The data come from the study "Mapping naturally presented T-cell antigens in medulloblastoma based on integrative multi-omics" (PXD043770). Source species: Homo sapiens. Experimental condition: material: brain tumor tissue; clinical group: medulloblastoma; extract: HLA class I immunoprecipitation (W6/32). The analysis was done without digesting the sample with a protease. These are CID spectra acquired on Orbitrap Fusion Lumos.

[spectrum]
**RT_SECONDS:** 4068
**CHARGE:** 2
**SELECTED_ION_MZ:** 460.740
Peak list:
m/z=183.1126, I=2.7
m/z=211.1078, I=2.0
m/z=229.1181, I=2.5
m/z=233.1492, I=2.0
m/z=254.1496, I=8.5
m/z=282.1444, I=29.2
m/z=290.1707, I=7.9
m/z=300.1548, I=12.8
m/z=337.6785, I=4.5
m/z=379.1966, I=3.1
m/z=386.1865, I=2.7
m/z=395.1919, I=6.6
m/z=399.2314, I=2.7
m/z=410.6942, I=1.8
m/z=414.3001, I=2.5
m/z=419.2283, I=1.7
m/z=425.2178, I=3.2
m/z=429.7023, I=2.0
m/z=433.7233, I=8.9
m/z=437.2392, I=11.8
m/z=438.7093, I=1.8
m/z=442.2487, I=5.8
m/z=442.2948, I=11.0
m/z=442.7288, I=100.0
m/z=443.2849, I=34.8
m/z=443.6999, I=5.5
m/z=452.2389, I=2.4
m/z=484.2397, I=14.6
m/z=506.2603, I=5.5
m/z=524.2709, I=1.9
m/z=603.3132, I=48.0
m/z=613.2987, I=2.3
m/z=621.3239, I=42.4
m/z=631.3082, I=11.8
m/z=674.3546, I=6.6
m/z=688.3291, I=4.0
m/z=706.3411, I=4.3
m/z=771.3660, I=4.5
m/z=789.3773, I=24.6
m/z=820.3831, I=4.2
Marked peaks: 211.1078 -> b2-H2O | 229.1181 -> b2 | 233.1492 -> y2 | 282.1444 -> b3-H2O | 290.1707 -> y3 | 300.1548 -> b3 | 379.1966 -> b4-H2O | 419.2283 -> y4-H2O | 437.2392 -> y4 | 484.2397 -> b5 | 506.2603 -> y5-H2O | 524.2709 -> y5 | 603.3132 -> y6-H2O | 613.2987 -> b6-H2O | 621.3239 -> y6 | 631.3082 -> b6 | 674.3546 -> y7-H2O | 688.3291 -> b7 | 771.3660 -> b8-H2O | 789.3773 -> b8
Call: EVAPSFGTL, 99%
Modifications: none | Elemental formula: C42H65N9O14 | Theoretical neutral mass: 919.4651 Da | Protein match: Nucleoporin NUP188 (NUP188, Q5SRE5) | Taxon: Homo sapiens | Neutral mass: 919.465 Da